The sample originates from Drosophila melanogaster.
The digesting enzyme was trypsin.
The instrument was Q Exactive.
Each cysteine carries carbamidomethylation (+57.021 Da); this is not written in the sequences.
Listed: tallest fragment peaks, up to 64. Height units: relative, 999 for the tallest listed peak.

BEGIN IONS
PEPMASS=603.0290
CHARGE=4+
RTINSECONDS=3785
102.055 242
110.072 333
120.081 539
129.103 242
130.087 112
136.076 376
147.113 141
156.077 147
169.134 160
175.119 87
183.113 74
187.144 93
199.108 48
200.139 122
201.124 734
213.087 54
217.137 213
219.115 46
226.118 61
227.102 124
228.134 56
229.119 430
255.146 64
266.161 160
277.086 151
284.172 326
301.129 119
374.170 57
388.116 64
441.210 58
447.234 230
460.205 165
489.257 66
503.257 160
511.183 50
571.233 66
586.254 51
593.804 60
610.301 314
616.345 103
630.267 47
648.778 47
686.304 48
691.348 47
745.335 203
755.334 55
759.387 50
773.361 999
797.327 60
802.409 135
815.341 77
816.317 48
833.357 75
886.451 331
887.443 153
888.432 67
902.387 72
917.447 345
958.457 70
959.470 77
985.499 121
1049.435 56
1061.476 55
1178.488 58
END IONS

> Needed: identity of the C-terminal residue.
Residue: lysine (K).

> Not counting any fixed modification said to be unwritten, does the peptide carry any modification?
Yes, the peptide carries oxidation on M12.

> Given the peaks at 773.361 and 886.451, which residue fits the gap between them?
The spacing of 113.090 matches leucine or isoleucine (L/I), whose residue mass is 113.084.

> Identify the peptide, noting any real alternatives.
VETDKDPEFSEM(+15.99)VLYYYHK [firm]

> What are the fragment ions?
773.36: y5, 201.12: a2, 120.08: Imm-F, 229.12: b2, 136.08: Imm-Y, 110.07: Imm-H, 886.45: y6, 284.17: y2, 610.30: y4, 102.06: Imm-E, 129.10: y1-H2O, 447.23: y3, 460.21: internal TDKD, 266.16: y2-H2O, 277.09: internal EM(+15.99), 147.11: y1, 227.10: internal PE, 985.50: y7, 301.13: internal YH, 130.09: y1-NH3, 374.17: internal PEF, 1061.48: b9, 213.09: internal DP, 511.18: internal FSEM(+15.99), 199.11: internal PE-CO, 630.27: b11-H2O++

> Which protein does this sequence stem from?
Glutamate dehydrogenase (bb8, Q9VCN3), residues 35 to 53.

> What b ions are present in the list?
b2 and b9.